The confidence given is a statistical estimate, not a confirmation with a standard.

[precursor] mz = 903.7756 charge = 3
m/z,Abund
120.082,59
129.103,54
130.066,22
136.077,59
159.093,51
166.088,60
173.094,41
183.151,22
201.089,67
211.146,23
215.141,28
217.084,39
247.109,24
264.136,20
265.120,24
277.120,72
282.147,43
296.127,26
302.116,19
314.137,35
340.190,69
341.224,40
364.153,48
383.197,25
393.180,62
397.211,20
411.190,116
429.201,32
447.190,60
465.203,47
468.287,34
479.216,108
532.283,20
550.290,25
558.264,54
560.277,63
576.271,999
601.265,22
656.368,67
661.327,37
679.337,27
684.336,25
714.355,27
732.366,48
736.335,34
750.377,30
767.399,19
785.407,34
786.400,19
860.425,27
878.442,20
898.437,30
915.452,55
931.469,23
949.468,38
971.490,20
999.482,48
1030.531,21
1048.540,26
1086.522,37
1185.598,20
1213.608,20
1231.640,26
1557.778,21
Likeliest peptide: AEYTLTAQAVDWETSKPLEPPSEF
Posterior probability: 0.99
Chemical formula: C123H181N27O42
Precursor mass error: +7.1 ppm
Intensity explained: 79%
Cleavages seen: 13 of 23
Protein match: Cadherin-8 (CDH8, P55286)
Precursor neutral mass: 2708.305 Da
Peak annotations: y1+ = 166.088; y4+ = 479.216; y5+ = 576.271; y8+ = 915.452; y11+ = 1231.640; b2+ = 201.089; b3+ = 364.153; b4+ = 465.203; b6+ = 679.337; b7+ = 750.377; b8+ = 878.442; b9+ = 949.468; b10+ = 1048.540; y2-H2O+ = 277.120; y5-H2O+ = 558.264; y11-H2O+ = 1213.608; b4-H2O+ = 447.190; b5-H2O+ = 560.277; b6-H2O+ = 661.327; b7-H2O+ = 732.366; b8-H2O+ = 860.425; b9-H2O+ = 931.469; b10-H2O+ = 1030.531; a2+ = 173.094; int(PL-CO) = 183.151; int(PL) = 211.146; int(TL) = 215.141; int(SE) = 217.084; int(YT-H2O) = 247.109; int(PPS-H2O) = 264.136; int(YT) = 265.120; int(PPS) = 282.147; int(PSE-H2O) = 296.127; int(DW) = 302.116; int(PSE) = 314.137; int(PLE) = 340.190; int(EPPS) = 411.190; int(KPLE) = 468.287; immonium F = 120.082; immonium Y = 136.077; immonium W = 159.093

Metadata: Sample organism: Homo sapiens. Note that fragmentation was by HCD.